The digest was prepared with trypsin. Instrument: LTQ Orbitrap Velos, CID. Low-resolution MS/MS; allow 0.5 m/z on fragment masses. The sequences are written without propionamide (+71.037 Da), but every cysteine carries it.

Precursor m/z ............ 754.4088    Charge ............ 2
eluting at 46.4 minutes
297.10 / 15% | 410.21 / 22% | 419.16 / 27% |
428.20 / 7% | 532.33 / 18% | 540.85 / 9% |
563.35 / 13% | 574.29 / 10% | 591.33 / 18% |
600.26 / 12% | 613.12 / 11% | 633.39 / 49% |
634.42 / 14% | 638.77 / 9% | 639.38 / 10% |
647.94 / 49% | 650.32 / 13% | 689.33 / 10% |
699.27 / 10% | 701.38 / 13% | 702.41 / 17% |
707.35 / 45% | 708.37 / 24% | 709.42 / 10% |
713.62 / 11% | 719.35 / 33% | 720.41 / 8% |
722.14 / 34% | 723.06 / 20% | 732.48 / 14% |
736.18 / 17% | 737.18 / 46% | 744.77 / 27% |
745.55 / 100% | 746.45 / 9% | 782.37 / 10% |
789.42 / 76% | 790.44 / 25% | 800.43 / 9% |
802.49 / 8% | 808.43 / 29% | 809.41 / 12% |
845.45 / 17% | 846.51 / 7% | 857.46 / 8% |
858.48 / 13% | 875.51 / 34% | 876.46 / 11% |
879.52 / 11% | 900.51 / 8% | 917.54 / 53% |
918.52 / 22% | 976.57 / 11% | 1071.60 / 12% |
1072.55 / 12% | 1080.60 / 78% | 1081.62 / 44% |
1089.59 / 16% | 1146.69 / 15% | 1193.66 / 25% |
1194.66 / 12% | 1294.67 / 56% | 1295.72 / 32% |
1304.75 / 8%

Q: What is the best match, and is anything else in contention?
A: NVTLYQGVTLGGTGK
Reliability: high

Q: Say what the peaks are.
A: b3-H2O+ (297.10) | b4-H2O+ (410.21) | y5+ (419.16) | b4+ (428.20) | y6+ (532.33) | y11++ (540.85) | a5+ (563.35) | b5-NH3+ (574.29) | b5+ (591.33) | y7+ (633.39) | y7+ M+1 (634.42) | y13++ (647.94) | b6-H2O+ (701.38) | b6-NH3+ (702.41) | b6+ (719.35) | b6+ M+1 (720.41) | y8+ (732.48) | precursor-H2O++ (745.55) | y9+ (789.42) | y9+ M+1 (790.44) | b8-H2O+ (857.46) | b8-NH3+ (858.48) | b8+ (875.51) | b8+ M+1 (876.46) | y10-NH3+ (900.51) | y10+ (917.54) | y10+ M+1 (918.52) | b9+ (976.57) | b10-H2O+ (1071.60) | y11+ (1080.60) | y11+ M+1 (1081.62) | b10+ (1089.59) | b11+ (1146.69) | y12+ (1193.66) | y12+ M+1 (1194.66) | y13+ (1294.67) | y13+ M+1 (1295.72) | b13+ (1304.75)

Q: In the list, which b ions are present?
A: b4, b5, b6, b8, b9, b10, b11 and b13.